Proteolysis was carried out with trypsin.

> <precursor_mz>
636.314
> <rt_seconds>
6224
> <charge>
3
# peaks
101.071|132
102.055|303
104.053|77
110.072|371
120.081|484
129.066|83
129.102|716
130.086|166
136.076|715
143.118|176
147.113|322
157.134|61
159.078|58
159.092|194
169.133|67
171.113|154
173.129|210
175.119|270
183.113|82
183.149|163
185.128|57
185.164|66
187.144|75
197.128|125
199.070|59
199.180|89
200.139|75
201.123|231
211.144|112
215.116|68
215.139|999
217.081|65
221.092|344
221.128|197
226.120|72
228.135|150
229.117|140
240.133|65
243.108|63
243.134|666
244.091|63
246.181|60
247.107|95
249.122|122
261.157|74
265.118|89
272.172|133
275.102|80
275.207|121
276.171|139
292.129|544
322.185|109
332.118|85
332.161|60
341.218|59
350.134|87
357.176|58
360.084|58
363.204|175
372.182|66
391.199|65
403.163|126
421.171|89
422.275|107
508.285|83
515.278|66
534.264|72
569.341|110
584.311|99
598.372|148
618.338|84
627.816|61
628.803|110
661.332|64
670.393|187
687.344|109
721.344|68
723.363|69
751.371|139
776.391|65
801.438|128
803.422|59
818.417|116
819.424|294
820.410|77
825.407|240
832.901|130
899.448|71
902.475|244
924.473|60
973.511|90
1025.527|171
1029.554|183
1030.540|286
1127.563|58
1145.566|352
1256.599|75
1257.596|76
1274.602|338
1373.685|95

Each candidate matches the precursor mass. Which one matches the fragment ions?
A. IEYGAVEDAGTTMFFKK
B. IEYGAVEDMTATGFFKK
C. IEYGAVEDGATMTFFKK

IEYGAVEDGATMTFFKK, candidate C.

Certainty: 0.99
Fragment assignments: 102.055 imm E | 104.053 imm M | 120.081 imm F | 129.102 y1-H2O | 130.086 y1-NH3 | 136.076 imm Y | 147.113 y1 | 215.139 a2 | 228.135 int GAV | 243.134 b2 | 244.091 int DGA | 275.207 y2 | 292.129 int YGA | 350.134 int EYG | 357.176 int GAVE | 391.199 int YGAV | 421.171 int EYGA | 422.275 y3 | 534.264 b5 | 569.341 y4 | 628.803 y11-H2O++ | 670.393 y5 | 687.344 y12++ | 751.371 y14++ | 801.438 y6 | 832.901 y15++ | 902.475 y7 | 973.511 y8 | 1030.540 y9 | 1127.563 y10-H2O | 1145.566 y10 | 1256.599 y11-H2O | 1257.596 y11-NH3 | 1274.602 y11 | 1373.685 y12